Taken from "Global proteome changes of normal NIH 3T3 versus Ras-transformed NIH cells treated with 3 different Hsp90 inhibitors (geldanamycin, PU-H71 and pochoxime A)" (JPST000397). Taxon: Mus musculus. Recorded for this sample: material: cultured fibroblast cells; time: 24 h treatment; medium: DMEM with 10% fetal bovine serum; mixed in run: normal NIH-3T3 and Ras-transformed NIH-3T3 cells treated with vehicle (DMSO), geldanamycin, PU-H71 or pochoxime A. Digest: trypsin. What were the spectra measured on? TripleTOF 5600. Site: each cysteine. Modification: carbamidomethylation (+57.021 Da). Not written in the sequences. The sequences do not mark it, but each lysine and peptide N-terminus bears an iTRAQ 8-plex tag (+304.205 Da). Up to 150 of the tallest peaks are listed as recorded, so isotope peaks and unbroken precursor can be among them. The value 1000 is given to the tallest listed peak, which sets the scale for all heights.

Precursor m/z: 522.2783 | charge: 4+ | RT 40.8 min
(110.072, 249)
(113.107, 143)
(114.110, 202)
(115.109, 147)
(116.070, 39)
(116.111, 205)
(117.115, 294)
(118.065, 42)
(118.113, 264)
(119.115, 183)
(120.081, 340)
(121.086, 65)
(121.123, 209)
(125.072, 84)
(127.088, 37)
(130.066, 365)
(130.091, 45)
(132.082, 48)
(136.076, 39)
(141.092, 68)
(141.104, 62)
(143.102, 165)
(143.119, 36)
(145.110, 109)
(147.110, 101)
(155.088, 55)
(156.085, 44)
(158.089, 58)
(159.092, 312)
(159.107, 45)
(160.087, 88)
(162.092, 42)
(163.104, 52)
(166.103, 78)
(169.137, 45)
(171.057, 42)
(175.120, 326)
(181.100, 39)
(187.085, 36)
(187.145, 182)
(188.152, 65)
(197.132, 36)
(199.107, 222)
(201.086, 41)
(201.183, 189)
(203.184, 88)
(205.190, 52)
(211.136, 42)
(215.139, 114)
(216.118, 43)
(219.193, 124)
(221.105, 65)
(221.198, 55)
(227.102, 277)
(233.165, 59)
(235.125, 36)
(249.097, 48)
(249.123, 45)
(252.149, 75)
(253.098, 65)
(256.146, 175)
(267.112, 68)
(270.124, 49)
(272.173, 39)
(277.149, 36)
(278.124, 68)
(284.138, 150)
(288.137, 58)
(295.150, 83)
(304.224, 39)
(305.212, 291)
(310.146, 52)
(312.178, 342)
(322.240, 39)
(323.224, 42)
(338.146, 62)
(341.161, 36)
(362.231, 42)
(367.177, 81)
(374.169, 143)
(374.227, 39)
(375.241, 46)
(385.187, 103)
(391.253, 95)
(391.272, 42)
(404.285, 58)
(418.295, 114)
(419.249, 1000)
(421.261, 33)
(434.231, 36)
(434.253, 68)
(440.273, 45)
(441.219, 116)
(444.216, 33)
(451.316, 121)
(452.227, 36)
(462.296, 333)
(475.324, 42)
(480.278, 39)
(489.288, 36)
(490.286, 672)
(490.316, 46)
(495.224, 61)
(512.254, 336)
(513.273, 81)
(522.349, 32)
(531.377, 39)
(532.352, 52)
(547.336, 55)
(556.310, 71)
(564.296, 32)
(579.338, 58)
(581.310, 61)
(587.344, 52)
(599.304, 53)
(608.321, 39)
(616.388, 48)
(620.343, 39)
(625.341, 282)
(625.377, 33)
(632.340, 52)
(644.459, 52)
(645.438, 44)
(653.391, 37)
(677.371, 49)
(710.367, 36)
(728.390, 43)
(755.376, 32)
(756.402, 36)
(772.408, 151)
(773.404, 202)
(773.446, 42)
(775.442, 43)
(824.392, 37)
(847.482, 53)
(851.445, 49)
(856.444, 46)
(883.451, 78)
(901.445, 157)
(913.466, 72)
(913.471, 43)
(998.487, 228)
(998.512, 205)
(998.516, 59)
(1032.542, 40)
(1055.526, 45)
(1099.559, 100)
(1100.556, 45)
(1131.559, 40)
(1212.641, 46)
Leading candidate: NAPWTLTPEFLAEHR
Conf.: 0.99
Mods: only the fixed ones
Intensity explained: 57%
Cleavages seen: 13 of 14
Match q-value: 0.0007
From protein: Choline-phosphate cytidylyltransferase A (Pcyt1a, P49586)
Protein positions: 148-162
Species: Mus musculus
Marked peaks: {"175.120": "y1", "312.178": "y2", "441.219": "y3", "512.254": "y4", "625.341": "y5", "772.408": "y6", "901.445": "y7", "998.512": "y8", "1099.559": "y9", "1212.641": "y10", "419.249": "b1", "490.286": "b2", "587.344": "b3", "295.150": "y2-NH3", "495.224": "y4-NH3", "608.321": "y5-NH3", "755.376": "y6-NH3", "883.451": "y7-H2O", "756.402": "b4-NH3", "856.444": "b5-H2O", "391.253": "a1", "462.296": "a2", "187.145": "TL-CO internal", "199.107": "TP internal", "201.086": "AE internal", "215.139": "TL internal", "227.102": "PE internal", "256.146": "PW-CO internal", "284.138": "PW internal", "338.146": "AEH internal", "367.177": "PWT-H2O internal", "374.169": "PEF internal", "385.187": "PWT internal", "110.072": "immonium H", "159.092": "immonium W", "305.212": "cleaved tag", "113.107": "reporter ion", "114.110": "reporter ion", "115.109": "reporter ion", "116.111": "reporter ion", "117.115": "reporter ion", "118.113": "reporter ion", "119.115": "reporter ion", "121.123": "reporter ion", "1100.556": "y9+i"}